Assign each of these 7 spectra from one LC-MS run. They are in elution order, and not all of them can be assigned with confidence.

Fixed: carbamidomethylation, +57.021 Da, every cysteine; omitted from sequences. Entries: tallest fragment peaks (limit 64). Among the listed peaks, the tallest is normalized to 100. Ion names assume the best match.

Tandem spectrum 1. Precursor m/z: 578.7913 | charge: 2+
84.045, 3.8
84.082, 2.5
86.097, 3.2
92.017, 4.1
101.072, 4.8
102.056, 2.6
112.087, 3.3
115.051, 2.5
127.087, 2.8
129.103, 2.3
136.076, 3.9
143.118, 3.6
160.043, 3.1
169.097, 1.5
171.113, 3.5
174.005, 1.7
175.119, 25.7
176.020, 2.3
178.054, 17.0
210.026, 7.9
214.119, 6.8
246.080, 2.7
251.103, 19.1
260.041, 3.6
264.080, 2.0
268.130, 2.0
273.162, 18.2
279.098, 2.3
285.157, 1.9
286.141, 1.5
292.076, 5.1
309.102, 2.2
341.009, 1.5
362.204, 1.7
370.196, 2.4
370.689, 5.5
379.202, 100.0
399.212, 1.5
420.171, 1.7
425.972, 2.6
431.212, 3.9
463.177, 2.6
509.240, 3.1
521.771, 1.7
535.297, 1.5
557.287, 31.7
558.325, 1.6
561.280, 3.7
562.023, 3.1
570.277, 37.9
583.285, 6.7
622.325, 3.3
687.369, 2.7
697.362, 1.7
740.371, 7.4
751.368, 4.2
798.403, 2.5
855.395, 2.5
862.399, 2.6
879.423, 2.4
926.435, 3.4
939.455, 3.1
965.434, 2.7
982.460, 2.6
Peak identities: 175.119 (y1 +R), 379.202 (y6^2+), 521.771 (y9^2+ +VAD), 115.051 (b1 +(+43.01)-A), 214.119 (b2 +V), 285.157 (b3 +A), 982.460 (b9), 740.371 (y6-17), 370.196 (y6-18^2+), 370.689 (y6-17^2+), 855.395 (y7-17), 926.435 (y8-17), 965.434 (b9-17), 570.277 (parent-17^2+), 143.118 (int(VA-28)), 171.113 (int(VA)), 286.141 (int(VAD)), 583.285 (int(PDRVD)), 112.087 (immonium R-17)
Top hit: (+43.01)-AVADPDRVDR 85%
Calculated mass: 1155.5632 Da
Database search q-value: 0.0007
Source protein: Hemerythrin-like domain-containing protein (NITINOP_0167, A0A0S4KLA6)
Organism: Candidatus Nitrospira
Observed mass: 1155.568 Da

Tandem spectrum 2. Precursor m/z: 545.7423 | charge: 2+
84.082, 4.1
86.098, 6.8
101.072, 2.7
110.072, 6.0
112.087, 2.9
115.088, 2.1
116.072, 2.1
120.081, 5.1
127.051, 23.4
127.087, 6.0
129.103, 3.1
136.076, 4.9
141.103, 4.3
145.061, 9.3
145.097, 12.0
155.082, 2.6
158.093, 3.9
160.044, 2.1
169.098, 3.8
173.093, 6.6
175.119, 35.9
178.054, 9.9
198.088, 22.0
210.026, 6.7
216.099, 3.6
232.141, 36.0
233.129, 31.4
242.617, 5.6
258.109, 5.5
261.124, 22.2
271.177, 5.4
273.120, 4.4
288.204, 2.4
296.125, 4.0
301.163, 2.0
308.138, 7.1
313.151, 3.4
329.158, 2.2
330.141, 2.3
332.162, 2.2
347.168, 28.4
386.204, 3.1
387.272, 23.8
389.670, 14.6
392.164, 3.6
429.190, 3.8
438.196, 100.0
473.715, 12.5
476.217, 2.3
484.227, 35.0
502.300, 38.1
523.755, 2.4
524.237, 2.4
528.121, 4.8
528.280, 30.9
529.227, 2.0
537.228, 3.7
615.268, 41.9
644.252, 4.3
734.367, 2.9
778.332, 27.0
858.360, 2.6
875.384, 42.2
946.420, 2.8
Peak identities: 175.119 (y1 +R), 232.141 (y2 +G), 347.168 (y3 +D), 484.227 (y4 +H), 242.617 (y4^2+), 615.268 (y5 +M), 308.138 (y5^2+), 778.332 (y6 +Y), 389.670 (y6^2+), 875.384 (y7 +P), 438.196 (y7^2+), 946.420 (y8 +A), 473.715 (y8^2+), 145.061 (b1 +(+43.01)-T), 216.099 (b2 +A), 313.151 (b3 +P), 476.217 (b4 +Y), 158.093 (y1-17), 329.158 (y3-18), 330.141 (y3-17), 858.360 (y7-17), 429.190 (y7-18^2+), 198.088 (b2-18), 537.228 (parent-17^2+), 141.103 (int(AP-28)), 169.098 (int(AP)), 233.129 (int(PY-28)), 261.124 (int(PY)), 332.162 (int(APY)), 392.164 (int(PYM)), 529.227 (int(PYMH)), 644.252 (int(PYMHD)), 110.072 (immonium H), 112.087 (immonium R-17), 136.076 (immonium Y)
Top hit: (+43.01)-TAPYMHDGR 90%
Calculated mass: 1089.4662 Da
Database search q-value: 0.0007
Source protein: Methylamine utilization protein MauG (ccpA, A0A0S4KVN1)
Organism: Candidatus Nitrospira
Observed mass: 1089.470 Da

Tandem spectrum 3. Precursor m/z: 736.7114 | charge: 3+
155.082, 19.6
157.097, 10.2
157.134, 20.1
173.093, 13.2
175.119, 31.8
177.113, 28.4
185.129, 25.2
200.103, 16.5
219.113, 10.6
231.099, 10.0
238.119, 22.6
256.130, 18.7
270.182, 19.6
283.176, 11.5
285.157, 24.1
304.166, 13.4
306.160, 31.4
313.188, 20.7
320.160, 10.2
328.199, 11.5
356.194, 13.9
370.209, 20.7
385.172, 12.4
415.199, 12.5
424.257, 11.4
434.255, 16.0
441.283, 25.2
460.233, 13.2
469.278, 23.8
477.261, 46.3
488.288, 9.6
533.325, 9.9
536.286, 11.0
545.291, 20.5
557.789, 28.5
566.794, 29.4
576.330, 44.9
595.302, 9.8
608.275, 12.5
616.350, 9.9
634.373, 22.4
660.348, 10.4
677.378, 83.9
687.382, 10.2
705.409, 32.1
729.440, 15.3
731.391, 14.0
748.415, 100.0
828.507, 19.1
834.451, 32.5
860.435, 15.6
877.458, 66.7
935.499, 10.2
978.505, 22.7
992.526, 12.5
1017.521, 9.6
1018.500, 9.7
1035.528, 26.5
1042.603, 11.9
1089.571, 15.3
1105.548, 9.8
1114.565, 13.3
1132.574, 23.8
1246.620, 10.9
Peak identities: 175.119 (y1 +R), 306.160 (y2 +M), 477.261 (y3 +K(+43.01)), 576.330 (y4 +V), 677.378 (y5 +T), 748.415 (y6 +A), 877.458 (y7 +E), 978.505 (y8 +T), 1035.528 (y9 +G), 1132.574 (y10 +P), 566.794 (y10^2+), 595.302 (y11^2+ +G), 1246.620 (y12 +G), 185.129 (b2 +LA), 313.188 (b3 +Q), 370.209 (b4 +G), 469.278 (b5 +V), 616.350 (b6 +F), 687.382 (b7 +A), 460.233 (y3-17), 660.348 (y5-17), 731.391 (y6-17), 860.435 (y7-17), 1018.500 (y9-17), 1114.565 (y10-18), 557.789 (y10-18^2+), 157.134 (a2), 441.283 (a5), 155.082 (int(GP)), 157.097 (int(GV)), 173.093 (int(AT)), 200.103 (int(AQ)), 219.113 (int(FA)), 231.099 (int(TE)), 238.119 (int(PGT-18)), 256.130 (int(PGT)), 285.157 (int(QGV)), 304.166 (int(GVF)), 320.160 (int(FAT)), 356.194 (int(AQGV)), 385.172 (int(PGTE))
Top hit: LAQGVFATSSGGPGTEATVK(+43.01)MR 90%
Calculated mass: 2207.1005 Da
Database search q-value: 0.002
Source protein: Putative Vitamin B12 transporter BtuB (NITINOP_2550, A0A0S4L0I7)
Organism: Candidatus Nitrospira
Observed mass: 2207.112 Da

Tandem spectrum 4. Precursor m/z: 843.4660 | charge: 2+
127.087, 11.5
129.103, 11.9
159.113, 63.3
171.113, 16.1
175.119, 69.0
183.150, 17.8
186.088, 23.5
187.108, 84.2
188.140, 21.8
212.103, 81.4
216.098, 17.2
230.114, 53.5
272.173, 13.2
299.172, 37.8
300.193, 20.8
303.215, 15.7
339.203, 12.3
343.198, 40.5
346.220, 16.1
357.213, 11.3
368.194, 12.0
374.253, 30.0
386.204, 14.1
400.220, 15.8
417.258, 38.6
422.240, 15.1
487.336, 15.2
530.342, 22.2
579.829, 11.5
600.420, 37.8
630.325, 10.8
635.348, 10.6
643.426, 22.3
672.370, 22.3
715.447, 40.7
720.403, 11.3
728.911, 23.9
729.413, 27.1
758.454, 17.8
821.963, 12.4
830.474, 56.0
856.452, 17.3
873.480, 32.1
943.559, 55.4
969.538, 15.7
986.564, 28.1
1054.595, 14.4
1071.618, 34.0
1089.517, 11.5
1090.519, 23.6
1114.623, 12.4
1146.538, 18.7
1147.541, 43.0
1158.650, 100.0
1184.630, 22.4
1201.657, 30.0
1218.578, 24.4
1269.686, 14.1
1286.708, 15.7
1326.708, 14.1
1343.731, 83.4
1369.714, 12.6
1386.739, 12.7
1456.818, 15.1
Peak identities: none
Top hit: unidentified
Observed mass: 1684.917 Da

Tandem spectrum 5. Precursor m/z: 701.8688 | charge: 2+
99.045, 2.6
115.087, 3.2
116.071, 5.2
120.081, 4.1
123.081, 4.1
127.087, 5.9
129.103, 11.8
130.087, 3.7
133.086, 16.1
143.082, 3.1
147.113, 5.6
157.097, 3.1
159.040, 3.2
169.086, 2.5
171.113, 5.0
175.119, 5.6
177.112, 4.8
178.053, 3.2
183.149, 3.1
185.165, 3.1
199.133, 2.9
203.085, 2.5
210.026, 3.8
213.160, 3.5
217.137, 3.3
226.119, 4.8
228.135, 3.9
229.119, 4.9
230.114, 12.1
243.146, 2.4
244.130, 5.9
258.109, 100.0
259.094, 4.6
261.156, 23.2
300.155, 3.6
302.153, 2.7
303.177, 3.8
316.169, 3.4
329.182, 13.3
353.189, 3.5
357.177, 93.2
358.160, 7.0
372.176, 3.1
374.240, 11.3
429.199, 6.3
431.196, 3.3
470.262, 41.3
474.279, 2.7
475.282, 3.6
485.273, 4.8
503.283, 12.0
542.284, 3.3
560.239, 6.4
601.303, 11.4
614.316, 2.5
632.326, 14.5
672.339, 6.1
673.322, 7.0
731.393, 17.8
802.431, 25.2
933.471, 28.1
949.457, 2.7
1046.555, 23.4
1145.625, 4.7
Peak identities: 147.113 (y1 +K), 261.156 (y2 +N), 374.240 (y3 +I), 503.283 (y4 +E), 632.326 (y5 +E), 731.393 (y6 +V), 802.431 (y7 +A), 933.471 (y8 +M), 1046.555 (y9 +L), 1145.625 (y10 +V), 159.040 (b1 +(+43.01)-D), 258.109 (b2 +V), 357.177 (b3 +V), 470.262 (b4 +L), 601.303 (b5 +M), 672.339 (b6 +A), 129.103 (y1-18), 130.087 (y1-17), 243.146 (y2-18), 244.130 (y2-17), 485.273 (y4-18), 614.316 (y5-18), 230.114 (a2), 329.182 (a3), 171.113 (int(AV)), 185.165 (int(VL-28)), 203.085 (int(MA)), 213.160 (int(VL)), 228.135 (int(IN)), 229.119 (int(VE)), 259.094 (int(EE)), 300.155 (int(AVE)), 302.153 (int(MAV)), 316.169 (int(LMA)), 358.160 (int(VEE)), 372.176 (int(EEI)), 429.199 (int(AVEE)), 431.196 (int(MAVE))
Top hit: (+43.01)-DVVLMAVEEINK 90%
Calculated mass: 1401.7174 Da
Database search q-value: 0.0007
Source protein: Urea ABC transporter, urea binding protein UrtA (urtA, A0A0S4KYR4)
Organism: Candidatus Nitrospira
Observed mass: 1401.723 Da

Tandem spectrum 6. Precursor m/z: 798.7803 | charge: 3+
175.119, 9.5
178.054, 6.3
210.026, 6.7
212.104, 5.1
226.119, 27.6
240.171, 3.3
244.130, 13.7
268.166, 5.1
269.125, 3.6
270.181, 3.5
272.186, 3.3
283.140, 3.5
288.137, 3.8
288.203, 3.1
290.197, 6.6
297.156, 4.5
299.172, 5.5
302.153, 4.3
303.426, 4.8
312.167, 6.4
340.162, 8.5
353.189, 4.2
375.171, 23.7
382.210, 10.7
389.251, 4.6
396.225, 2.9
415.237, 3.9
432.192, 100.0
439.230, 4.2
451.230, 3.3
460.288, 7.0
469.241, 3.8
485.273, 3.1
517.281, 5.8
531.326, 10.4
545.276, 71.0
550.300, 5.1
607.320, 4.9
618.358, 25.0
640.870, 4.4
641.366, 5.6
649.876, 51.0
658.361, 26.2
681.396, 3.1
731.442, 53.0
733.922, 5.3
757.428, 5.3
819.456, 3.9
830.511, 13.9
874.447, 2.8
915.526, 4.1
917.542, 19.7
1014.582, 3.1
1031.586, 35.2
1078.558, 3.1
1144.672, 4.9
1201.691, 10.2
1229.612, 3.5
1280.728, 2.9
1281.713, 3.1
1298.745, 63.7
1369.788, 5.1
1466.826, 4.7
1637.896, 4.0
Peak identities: 175.119 (y1 +R), 288.203 (y2 +I), 389.251 (y3 +T), 460.288 (y4 +A), 531.326 (y5 +A), 618.358 (y6 +S), 731.442 (y7 +I), 830.511 (y8 +V), 917.542 (y9 +S), 1031.586 (y10 +N), 1144.672 (y11 +I), 1201.691 (y12 +G), 1298.745 (y13 +P), 649.876 (y13^2+), 1369.788 (y14 +A), 1466.826 (y15 +P), 733.922 (y15^2+), 1637.896 (y18 +GGG), 819.456 (y18^2+), 244.130 (b2 +(+43.01)-TV), 375.171 (b3 +M), 432.192 (b4 +G), 545.276 (b5 +I), 658.361 (b6 +L), 757.428 (b7 +V), 1280.728 (y13-18), 1281.713 (y13-17), 640.870 (y13-18^2+), 641.366 (y13-17^2+), 226.119 (b2-18), 517.281 (a5), 212.104 (int(GGP)), 268.166 (int(PGI)), 269.125 (int(GGGP)), 270.181 (int(LVG)), 283.140 (int(GGPA)), 288.137 (int(VMG)), 302.153 (int(MGI)), 382.210 (int(PGIN)), 415.237 (int(MGIL)), 469.241 (int(PGINS)), 550.300 (int(PAPGIN))
Top hit: (+43.01)-TVMGILVGGGPAPGINSVISAATIR 90%
Calculated mass: 2393.3101 Da
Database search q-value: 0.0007
Source protein: Pyrophosphate--fructose 6-phosphate 1-phosphotransferase (pfkA, A0A0S4KQS3)
Organism: Candidatus Nitrospira
Observed mass: 2393.319 Da

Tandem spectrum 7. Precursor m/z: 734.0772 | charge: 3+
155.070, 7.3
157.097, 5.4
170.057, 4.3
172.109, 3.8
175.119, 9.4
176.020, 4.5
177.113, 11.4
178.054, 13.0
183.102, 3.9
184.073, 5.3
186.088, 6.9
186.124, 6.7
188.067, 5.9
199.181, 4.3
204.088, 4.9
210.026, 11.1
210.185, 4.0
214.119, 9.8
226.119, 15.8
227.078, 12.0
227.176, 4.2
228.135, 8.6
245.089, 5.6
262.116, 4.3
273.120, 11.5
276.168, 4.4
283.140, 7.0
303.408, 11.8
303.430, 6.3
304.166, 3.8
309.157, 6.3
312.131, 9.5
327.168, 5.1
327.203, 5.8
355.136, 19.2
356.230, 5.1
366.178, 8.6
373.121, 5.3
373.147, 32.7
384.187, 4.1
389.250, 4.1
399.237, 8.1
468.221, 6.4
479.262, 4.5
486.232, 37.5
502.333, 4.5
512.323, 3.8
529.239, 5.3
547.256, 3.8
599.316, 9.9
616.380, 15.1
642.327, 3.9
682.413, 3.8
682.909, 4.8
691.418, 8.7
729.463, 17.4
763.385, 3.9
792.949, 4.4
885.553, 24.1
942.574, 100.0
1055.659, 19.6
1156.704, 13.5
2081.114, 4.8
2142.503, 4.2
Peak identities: 175.119 (y1 +R), 276.168 (y2 +T), 389.250 (y3 +I), 502.333 (y4 +L), 616.380 (y5 +N), 729.463 (y6 +I), 885.553 (y8 +GV), 942.574 (y9 +G), 1055.659 (y10 +I), 1156.704 (y11 +T), 691.418 (y13^2+ +PQ), 188.067 (b2 +(+43.01)-GS), 245.089 (b3 +G), 373.147 (b4 +Q), 486.232 (b5 +L), 599.316 (b6 +L), 186.124 (y3-18^2+), 356.230 (y6-18^2+), 682.413 (y13-18^2+), 792.949 (y15-17^2+), 170.057 (b2-18), 227.078 (b3-18), 355.136 (b4-18), 468.221 (b5-18), 157.097 (int(GV)), 186.088 (int(GQ)), 199.181 (int(LL-28)), 214.119 (int(GGV)), 226.119 (int(PQ)), 227.176 (int(LL)), 228.135 (int(IN)), 273.120 (int(SGQ)), 283.140 (int(GPQ)), 309.157 (int(PQT-18)), 327.168 (int(PQT)), 327.203 (int(VIN)), 384.187 (int(GPQT)), 682.909 (y13-18^2+ isotope)
Top hit: (+43.01)-GSGQLLYGPQTIGGVINLITR 90%
Calculated mass: 2199.2012 Da
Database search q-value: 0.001
Source protein: Putative Iron(III) dicitrate transport protein FecA (NITINOP_1884, A0A0S4KUJ1)
Organism: Candidatus Nitrospira
Observed mass: 2199.210 Da

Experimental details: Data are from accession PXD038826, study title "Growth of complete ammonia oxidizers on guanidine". Organism of origin: Candidatus Nitrospira inopinata. The proteins had been digested by trypsin. The peptide ions were fragmented by HCD; the mass spectrometer was Q Exactive HF.